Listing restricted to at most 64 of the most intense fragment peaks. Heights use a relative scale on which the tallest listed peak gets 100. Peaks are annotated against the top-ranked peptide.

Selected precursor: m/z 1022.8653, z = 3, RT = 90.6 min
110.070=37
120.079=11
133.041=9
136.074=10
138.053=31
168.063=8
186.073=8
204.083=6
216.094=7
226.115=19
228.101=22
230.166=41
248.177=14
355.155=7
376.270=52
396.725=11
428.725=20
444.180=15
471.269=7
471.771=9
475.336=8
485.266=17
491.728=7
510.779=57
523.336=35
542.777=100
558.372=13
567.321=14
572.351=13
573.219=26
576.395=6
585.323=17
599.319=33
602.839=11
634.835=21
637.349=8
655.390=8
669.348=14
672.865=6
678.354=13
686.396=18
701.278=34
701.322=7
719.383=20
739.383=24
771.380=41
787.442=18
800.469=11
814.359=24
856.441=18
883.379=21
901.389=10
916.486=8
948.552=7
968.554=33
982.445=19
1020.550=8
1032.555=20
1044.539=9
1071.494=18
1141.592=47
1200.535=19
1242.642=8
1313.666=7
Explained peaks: 376.270 = y1 | 523.336 = y2 | 686.396 = y3 | 787.442 = y4 | 916.486 = y5 | 1044.539 = y6 | 1141.592 = y7 | 1242.642 = y8 | 1313.666 = y9 | 572.351 = b3 | 719.383 = b4 | 856.441 = b5 | 428.725 = b5++ | 485.266 = b6++ | 542.777 = b7++ | 599.319 = b8++ | 634.835 = b9++ | 678.354 = b10++ | 771.380 = b12++ | 655.390 = b4-CH4SO | 1020.550 = b7-CH4SO | 669.348 = b10-H2O++ | 226.115 = int(PQ) | 355.155 = int(PQE) | 110.070 = Imm-H | 120.079 = Imm-F | 136.074 = Imm-Y | 230.166 = intact tag
Best candidate: [TMT6plex]-QTLM[Oxidation]HLDIASADVLATPQETYFK[TMT6plex] (very strong, 99%)
Mods: a TMT 6/10/11-plex tag on the N-terminus, oxidation on M4 and a TMT 6/10/11-plex tag on K23
Chemical formula: C132[13C]8H222N30[15N]2O42S
Precursor error: -13.3 ppm
Backbone bonds with an ion: 18 of 22
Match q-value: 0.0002
Precursor neutral mass: 3065.574 Da
Residues the ladder does not order: Q1-L3, A11-D12, V13-L14

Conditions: Organism: Mus musculus. Digestion of the proteins employed trypsin. The fragmentation method was HCD, and the measurements were made on Orbitrap Exploris 240.